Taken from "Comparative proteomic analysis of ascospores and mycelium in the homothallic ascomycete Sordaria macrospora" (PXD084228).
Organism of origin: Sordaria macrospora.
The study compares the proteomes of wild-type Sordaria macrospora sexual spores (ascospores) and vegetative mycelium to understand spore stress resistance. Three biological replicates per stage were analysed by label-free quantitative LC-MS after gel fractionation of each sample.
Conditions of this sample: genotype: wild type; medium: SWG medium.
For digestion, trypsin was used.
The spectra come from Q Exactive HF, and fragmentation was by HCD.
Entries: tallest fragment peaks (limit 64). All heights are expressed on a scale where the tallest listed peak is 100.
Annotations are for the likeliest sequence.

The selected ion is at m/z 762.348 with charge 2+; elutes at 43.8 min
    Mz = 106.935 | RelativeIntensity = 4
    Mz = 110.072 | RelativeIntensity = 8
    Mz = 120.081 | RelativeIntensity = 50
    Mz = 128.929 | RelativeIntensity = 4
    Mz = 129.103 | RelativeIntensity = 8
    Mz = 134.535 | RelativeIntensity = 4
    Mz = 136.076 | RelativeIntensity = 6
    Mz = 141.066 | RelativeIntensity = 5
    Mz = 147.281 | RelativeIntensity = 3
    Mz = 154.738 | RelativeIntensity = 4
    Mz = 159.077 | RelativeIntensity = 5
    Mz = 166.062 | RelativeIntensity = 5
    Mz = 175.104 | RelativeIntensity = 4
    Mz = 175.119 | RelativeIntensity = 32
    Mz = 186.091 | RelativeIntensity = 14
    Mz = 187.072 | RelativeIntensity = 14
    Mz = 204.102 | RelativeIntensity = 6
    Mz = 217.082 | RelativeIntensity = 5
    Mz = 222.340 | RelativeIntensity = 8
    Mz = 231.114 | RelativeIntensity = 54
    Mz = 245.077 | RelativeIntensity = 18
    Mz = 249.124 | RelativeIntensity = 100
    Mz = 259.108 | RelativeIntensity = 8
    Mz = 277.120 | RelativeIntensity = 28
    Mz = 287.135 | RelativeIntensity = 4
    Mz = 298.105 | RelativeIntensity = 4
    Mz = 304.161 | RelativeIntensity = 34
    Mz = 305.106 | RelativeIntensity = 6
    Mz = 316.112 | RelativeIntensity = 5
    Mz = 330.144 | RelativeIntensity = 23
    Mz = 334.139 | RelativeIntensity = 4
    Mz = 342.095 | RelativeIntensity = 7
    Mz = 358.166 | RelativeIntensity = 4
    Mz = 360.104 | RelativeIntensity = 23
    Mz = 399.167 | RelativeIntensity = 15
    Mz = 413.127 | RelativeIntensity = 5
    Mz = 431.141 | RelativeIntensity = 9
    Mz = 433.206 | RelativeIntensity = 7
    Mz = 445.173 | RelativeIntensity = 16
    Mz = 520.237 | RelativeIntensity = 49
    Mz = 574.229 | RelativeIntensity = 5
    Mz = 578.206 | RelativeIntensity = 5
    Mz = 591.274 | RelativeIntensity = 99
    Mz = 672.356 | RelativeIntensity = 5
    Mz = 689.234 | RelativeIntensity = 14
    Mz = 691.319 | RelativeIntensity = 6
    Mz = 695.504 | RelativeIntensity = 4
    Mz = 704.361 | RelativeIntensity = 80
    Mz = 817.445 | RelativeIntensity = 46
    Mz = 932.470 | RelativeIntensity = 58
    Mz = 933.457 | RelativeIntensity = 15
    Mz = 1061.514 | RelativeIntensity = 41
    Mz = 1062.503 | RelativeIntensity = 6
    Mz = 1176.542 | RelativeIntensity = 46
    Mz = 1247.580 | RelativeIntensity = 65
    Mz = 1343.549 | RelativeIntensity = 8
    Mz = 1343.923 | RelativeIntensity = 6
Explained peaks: 175.119 y1 +R | 304.161 y2 +E | 433.206 y3 +E | 520.237 y4 +S | 591.274 y5 +A | 704.361 y6 +L | 817.445 y7 +L | 932.470 y8 +D | 1061.514 y9 +E | 1176.542 y10 +D | 1247.580 y11 +A | 277.120 b2 +EF | 287.135 y2-NH3 | 259.108 b2-H2O | 330.144 b3-H2O | 445.173 b4-H2O | 249.124 a2 | 141.066 int AS-H2O | 159.077 int AS | 187.072 int AD | 217.082 int SE | 245.077 int DE | 298.105 int ADE-H2O | 316.112 int ADE | 334.139 int FAD | 342.095 int DED-H2O | 360.104 int DED | 431.141 int ADED | 120.081 imm. F
Top candidate: EFADEDLLASEER (prob. 0.99)
Matched intensity: 79%
Backbone bonds with an ion: 11 of 12
Protein match: Ubiquitin carboxyl-terminal hydrolase (SMACR_02561, A0A8S8ZF61)
Residues: 252-264
Protein's organism: Sordaria macrospora
Neutral mass: 1522.681 Da